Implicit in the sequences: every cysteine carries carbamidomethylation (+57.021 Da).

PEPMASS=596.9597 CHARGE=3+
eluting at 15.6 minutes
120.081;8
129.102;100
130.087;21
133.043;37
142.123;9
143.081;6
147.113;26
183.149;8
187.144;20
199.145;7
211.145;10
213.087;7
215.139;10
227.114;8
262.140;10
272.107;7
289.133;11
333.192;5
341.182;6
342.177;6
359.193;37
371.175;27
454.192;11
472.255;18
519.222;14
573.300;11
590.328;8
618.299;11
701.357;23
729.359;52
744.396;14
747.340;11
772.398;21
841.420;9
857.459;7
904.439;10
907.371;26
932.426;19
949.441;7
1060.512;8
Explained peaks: 147.113 -> y1 +K, 262.140 -> y2 +D, 359.193 -> y3 +P, 519.222 -> y4 +C, 729.359 -> y6 +PL, 857.459 -> y7 +K, 472.255 -> b4, 573.300 -> b5 +T, 701.357 -> b6 +Q, 772.398 -> b7 +A, 932.426 -> b8 +C, 1060.512 -> b9 +K, 129.102 -> y1-H2O, 130.087 -> y1-NH3, 341.182 -> y3-H2O, 227.114 -> b2-NH3, 342.177 -> b6-H2O²⁺, 744.396 -> a7, 183.149 -> int(PL-CO), 211.145 -> int(PL), 213.087 -> int(PD), 289.133 -> int(CK), 371.175 -> int(PLC), 133.043 -> C(cam) immonium
Ranking:
1. SRIDTQACKPLCPDK: very high
PTMs: only the fixed ones
Formula: C73H125N23O25S2
Bond coverage: 10 of 14
Source protein: Alpha-2-HS-glycoprotein 1 (ahsg1, A0A1S3KKE9)
Protein positions: 219-233
Species: Salmo salar
Order not fixed by the main ion series: S1-D4, P10-L11

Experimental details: In terms of species, the sample is from Salmo salar. Sample conditions: material: blood serum. Enzymatic digestion was performed using trypsin. For these measurements the instrument was Q Exactive and fragmentation was done by HCD.